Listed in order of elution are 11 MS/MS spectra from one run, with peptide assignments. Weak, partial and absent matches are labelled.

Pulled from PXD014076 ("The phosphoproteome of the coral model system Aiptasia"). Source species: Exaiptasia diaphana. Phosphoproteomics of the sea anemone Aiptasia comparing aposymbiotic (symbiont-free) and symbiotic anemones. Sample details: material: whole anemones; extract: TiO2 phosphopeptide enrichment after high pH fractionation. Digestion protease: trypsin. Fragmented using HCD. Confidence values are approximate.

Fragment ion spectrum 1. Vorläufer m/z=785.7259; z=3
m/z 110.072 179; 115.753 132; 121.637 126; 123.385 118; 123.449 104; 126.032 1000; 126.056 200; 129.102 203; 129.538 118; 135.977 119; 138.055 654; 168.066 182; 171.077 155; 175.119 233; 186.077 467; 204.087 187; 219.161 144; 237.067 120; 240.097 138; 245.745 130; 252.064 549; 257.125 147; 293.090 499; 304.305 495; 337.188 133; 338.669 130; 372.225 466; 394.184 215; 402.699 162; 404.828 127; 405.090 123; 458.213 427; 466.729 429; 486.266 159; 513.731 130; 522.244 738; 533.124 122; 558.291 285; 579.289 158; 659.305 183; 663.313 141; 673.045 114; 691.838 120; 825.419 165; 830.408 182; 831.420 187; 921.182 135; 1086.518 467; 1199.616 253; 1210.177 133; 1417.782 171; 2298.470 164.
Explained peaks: b8++ 522.244, y9+ 1086.518, y3+ 372.225, b7++ 458.213, y10+ 1199.616, b6++ 394.184, y1-H2O+ 129.102, b5+ 659.305, immonium H 110.072, y4+ 486.266, b8-NH3++ 513.731
Candidate: HQHQQQQQLLSEQQQNPQK
P(correct): 90%
Mass error: +3.5 ppm
Species: Exaiptasia diaphana

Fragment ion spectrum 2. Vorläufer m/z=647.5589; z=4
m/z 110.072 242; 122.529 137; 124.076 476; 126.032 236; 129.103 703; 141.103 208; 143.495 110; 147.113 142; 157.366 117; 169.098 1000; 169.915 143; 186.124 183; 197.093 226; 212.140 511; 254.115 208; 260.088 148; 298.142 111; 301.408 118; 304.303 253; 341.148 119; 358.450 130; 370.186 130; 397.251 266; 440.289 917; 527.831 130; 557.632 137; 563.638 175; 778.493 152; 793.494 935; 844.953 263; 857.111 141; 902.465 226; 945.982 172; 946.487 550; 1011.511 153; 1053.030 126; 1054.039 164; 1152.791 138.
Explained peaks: y7+ 793.494, y4+ 440.289, y1-H2O+ 129.103, y17++ isotope 946.487, y7++ 397.251, y15++ 844.953, immonium H 110.072, y16++ 902.465, y15+++ 563.638, y17++ 945.982, internal GSD 260.088, y1+ 147.113, y19++ 1053.030
Candidate: AS[Phospho]VGSDVSDTHVDEEGKPKQPPVK isolated at M+1
P(correct): 65%
Close rivals: ASVGS[Phospho]DVSDTHVDEEGKPKQPPVK isolated at M+1 (confidence 20%)
Species: Exaiptasia diaphana

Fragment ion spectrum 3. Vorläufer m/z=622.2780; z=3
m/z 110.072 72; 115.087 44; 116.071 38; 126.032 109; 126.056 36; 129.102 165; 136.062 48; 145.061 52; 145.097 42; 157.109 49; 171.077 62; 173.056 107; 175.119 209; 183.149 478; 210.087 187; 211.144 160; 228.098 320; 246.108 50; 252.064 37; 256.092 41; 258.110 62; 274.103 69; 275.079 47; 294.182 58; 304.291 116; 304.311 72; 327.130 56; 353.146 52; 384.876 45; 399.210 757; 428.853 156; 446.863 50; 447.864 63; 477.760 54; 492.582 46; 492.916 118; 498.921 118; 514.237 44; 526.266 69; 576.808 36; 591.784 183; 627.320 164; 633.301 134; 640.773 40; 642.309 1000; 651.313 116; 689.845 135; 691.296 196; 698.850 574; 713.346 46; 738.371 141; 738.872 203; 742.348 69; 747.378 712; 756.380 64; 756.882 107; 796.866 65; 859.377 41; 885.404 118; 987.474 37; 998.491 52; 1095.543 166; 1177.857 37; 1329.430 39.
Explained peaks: b7+ 642.309, y3+ 399.210, y14-H3PO4++ 747.378, y13-H3PO4++ 698.850, internal PL-CO 183.149, y1+ 175.119, y12++ 691.296, y11-H3PO4++ 591.784, y5+ 627.320, internal PL 211.144, b2+ 173.056, immonium H 110.072, y6+ 742.348, b3+ 274.103, b16-H3PO4++ 796.866, a2+ 145.061, b4-H2O+ 353.146, a3+ 246.108, y1-H2O+ 157.109, y4+ 514.237, b3-H2O+ 256.092, y11++ 640.773
Candidate: DGTPLTGSRAS[Phospho]DLDHSR
P(correct): 45%
Close rivals: DGTPLTGS[Phospho]RASDLDHSR (confidence 40%); DGTPLT[Phospho]GSRASDLDHSR (confidence 10%)

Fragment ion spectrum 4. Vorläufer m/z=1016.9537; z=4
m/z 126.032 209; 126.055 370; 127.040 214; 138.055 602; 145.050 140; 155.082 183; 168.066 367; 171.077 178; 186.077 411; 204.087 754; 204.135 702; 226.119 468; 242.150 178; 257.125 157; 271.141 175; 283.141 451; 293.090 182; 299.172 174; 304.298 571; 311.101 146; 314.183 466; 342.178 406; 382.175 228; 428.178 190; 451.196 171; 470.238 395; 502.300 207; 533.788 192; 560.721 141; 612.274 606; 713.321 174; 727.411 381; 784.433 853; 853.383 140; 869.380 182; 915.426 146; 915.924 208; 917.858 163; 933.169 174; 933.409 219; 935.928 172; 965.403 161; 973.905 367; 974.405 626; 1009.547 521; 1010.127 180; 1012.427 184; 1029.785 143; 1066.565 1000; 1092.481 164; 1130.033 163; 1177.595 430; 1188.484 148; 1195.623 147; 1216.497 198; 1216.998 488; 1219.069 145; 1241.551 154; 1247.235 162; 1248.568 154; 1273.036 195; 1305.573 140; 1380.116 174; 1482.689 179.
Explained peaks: none
Candidate: no reliable match

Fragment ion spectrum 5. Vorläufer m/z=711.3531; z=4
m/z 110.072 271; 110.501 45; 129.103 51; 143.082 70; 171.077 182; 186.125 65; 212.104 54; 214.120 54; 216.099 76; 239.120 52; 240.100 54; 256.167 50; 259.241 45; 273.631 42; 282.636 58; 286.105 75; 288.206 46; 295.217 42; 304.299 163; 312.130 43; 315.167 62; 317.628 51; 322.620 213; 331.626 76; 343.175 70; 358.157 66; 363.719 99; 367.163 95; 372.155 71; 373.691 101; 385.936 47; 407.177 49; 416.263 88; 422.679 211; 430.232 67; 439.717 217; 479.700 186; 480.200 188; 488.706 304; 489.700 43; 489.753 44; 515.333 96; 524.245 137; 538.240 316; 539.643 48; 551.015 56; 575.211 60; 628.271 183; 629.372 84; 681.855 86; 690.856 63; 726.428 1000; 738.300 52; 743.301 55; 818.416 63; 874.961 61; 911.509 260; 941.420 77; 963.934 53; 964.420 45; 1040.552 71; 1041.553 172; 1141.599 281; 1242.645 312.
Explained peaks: y6+ 726.428, b10++ 538.240, y11+ 1242.645, b9++ 488.706, y10+ 1141.599, immonium H 110.072, y8+ 911.509, b9-H3PO4++ 439.717, b6-H2O++ 322.620, b8-H2O++ 422.679, b9-H2O++ isotope 480.200, b9-H2O++ 479.700, y9+ isotope 1041.553, y6++ 363.719, y4+ 515.333, y3+ 416.263, y5+ 629.372, b6++ 331.626, internal TN 216.099, y9+ 1040.552, b7-H2O++ 372.155, internal NV-CO 186.125, y15-NH3++ 818.416, internal VTN 315.167, y16-NH3++ 874.961, b5+ 575.211, b6-H3PO4++ 282.636, b7-H2O+ 743.301, internal PN 212.104, internal NV 214.120, b5-H3PO4++ 239.120, y2+ 288.206, internal SSH 312.130
Candidate: RGS[Phospho]GHSVTNVLVSSHTTEGQPNVQIR isolated at M+2
P(correct): 95%
Species: Exaiptasia diaphana

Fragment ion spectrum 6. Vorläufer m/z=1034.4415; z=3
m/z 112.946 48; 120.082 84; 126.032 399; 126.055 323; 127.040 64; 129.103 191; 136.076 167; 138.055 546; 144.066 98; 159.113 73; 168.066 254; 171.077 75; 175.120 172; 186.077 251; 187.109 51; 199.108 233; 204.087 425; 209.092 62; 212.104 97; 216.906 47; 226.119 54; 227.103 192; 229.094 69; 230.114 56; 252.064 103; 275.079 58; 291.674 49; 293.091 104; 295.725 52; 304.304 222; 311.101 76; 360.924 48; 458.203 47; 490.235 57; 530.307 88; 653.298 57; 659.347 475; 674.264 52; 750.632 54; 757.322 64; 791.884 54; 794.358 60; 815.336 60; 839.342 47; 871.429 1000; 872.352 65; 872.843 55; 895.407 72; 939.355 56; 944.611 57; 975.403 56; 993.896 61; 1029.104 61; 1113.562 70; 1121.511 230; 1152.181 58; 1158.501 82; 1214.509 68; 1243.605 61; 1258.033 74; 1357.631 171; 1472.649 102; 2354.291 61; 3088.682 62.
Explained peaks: y7+ 871.429, y5+ 659.347, y1+ 175.120, y11+ 1357.631, y12+ 1472.649, y4+ 530.307, immonium F 120.082, a2+ 159.113, y9+ 1113.562, y13++ 794.358, b2+ 187.109
Candidate: SVNN[Deamidated]QAES[Phospho]FLQVDDDDENKPDENQIR isolated at M+1
P(correct): 35%
Close rivals: SVN[Deamidated]NQAES[Phospho]FLQVDDDDENKPDENQIR isolated at M+1 (confidence 30%); SVNNQ[Deamidated]AES[Phospho]FLQVDDDDENKPDENQIR isolated at M+1 (confidence 10%); SVNNQAES[Phospho]FLQVDDDDENKPDENQIR isolated at M+2 (confidence 5%); other (confidence 20%)

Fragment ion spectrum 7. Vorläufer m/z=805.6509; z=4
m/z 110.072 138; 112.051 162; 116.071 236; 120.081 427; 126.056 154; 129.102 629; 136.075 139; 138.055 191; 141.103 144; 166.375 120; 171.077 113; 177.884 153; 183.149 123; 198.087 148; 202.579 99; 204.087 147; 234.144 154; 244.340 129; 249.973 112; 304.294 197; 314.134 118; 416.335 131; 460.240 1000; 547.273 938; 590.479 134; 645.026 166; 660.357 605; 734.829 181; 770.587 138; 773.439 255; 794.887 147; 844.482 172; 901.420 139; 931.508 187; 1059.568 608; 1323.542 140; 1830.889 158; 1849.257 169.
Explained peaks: y4+ 460.240, y5+ 547.273, y1-H2O+ 129.102, y11+ 1059.568, y6+ 660.357, y7+ 773.439, y9+ 931.508, y8+ 844.482, y2+ 234.144, b8+ 901.420, internal SPE 314.134, b2-H2O+ 171.077
Candidate: STDEKKPDS[Phospho]PVDKVIDDPLGASALLSPESK isolated at M+1
P(correct): 80%
Close rivals: S[Phospho]TDEKKPDSPVDKVIDDPLGASALLSPESK isolated at M+1 (confidence 5%); other (confidence 15%)

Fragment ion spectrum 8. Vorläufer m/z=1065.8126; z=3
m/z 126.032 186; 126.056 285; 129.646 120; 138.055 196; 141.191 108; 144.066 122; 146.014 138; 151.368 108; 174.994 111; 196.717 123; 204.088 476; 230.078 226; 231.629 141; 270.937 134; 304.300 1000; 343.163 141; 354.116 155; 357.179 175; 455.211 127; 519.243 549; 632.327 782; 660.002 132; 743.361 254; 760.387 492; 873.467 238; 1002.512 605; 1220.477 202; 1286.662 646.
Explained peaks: y5+ 632.327, y11+ 1286.662, y8+ 1002.512, y4+ 519.243, y6+ 760.387, y6-NH3+ 743.361, y7+ 873.467, b2+ 230.078, b10+ 1220.477, internal NIE 357.179, internal LDN 343.163
Candidate: DNEQM[Oxidation]KDDLDNMQSNLGNIEIQLDQEK isolated at M+2
P(correct): 35%
Close rivals: DNEQM[Oxidation]KDDLDNMQSN[Deamidated]LGNIEIQLDQEK isolated at M+1 (confidence 25%); DNEQM[Oxidation]KDDLDN[Deamidated]MQSNLGNIEIQLDQEK isolated at M+1 (confidence 20%); DNEQM[Oxidation]KDDLDNMQ[Deamidated]SNLGNIEIQLDQEK isolated at M+1 (confidence 10%); other (confidence 10%)
Species: Exaiptasia diaphana

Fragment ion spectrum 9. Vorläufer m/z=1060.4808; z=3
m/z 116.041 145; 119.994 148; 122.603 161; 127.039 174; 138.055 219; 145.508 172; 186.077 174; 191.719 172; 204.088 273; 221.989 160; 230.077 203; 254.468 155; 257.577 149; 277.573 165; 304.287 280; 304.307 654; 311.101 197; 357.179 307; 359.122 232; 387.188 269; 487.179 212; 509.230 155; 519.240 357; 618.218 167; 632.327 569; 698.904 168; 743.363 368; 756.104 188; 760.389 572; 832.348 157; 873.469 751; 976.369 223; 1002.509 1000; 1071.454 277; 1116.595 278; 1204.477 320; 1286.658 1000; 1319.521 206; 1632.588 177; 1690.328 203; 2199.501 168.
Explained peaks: y8+ 1002.509, y11+ 1286.658, y7+ 873.469, y6+ 760.389, y5+ 632.327, y6-NH3+ 743.363, y4+ 519.240, b10+ 1204.477, internal NIE 357.179, b9-H2O+ 1071.454, y3-NH3+ 387.188, b3+ 359.122, b8+ 976.369, b4+ 487.179, b11+ 1319.521, b2+ 230.077, b5+ 618.218
Candidate: DNEQMKDDLDN[Deamidated]MQSNLGNIEIQLDQEK isolated at M+1
P(correct): 70%
Close rivals: DNEQMKDDLDNMQSNLGNIEIQLDQEK isolated at M+2 (confidence 10%); DNEQMKDDLDNMQSN[Deamidated]LGNIEIQLDQEK isolated at M+1 (confidence 5%); other (confidence 15%)
Species: Exaiptasia diaphana

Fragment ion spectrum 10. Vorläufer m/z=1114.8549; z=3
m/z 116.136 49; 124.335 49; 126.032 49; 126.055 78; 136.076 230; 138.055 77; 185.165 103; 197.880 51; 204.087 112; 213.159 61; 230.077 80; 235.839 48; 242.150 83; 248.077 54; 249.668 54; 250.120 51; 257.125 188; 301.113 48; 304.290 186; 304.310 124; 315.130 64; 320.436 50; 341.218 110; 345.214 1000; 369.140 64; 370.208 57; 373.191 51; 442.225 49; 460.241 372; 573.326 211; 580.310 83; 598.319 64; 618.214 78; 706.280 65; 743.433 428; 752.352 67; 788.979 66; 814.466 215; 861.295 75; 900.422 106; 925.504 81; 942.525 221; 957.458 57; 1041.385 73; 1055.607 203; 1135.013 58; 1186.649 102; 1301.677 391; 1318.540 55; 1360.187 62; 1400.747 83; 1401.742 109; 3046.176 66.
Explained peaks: y3+ 345.214, y7+ 743.433, y12+ 1301.677, y4+ 460.241, immonium Y 136.076, y9+ 942.525, y8+ 814.466, y5+ 573.326, y10+ 1055.607, internal QQ 257.125, b3+ 341.218, y13+ isotope 1401.742, b8+ 900.422, a2+ 185.165, y11+ 1186.649, y13+ 1400.747, internal LQ 242.150, b5-H2O+ 580.310, y9-NH3+ 925.504, internal ND 230.077, b7-NH3+ 752.352, internal QEG 315.130, b5+ 598.319, b2+ 213.159, internal LQQ 370.208, internal MIQ 373.191, y4-H2O+ 442.225, internal EGN 301.113
Candidate: VLQQEGNMGYDAQNDNYVDMIQAGIIDPTK isolated at M+2
P(correct): 80%
Close rivals: VLQQEGNMGYDAQN[Deamidated]DNYVDMIQAGIIDPTK isolated at M+1 (confidence 10%); VLQQEGNMGYDAQNDN[Deamidated]YVDMIQAGIIDPTK isolated at M+1 (confidence 10%)
Species: Exaiptasia diaphana

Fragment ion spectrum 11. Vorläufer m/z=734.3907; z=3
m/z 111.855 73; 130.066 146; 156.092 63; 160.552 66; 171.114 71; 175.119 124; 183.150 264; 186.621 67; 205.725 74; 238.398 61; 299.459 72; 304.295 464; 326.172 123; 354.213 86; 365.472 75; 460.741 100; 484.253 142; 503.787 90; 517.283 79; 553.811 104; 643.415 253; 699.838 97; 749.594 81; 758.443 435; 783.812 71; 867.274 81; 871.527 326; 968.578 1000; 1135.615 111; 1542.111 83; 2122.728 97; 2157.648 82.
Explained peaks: y8+ 968.578, y6+ 758.443, y7+ 871.527, y5+ 643.415, b4+ 484.253, y1+ 175.119, internal PLD 326.172, a2+ 171.114
Candidate: TPERPKS[Phospho]WGLPLDLLIER isolated at M+1
P(correct): 85%
Close rivals: other (confidence 15%)
Species: Exaiptasia diaphana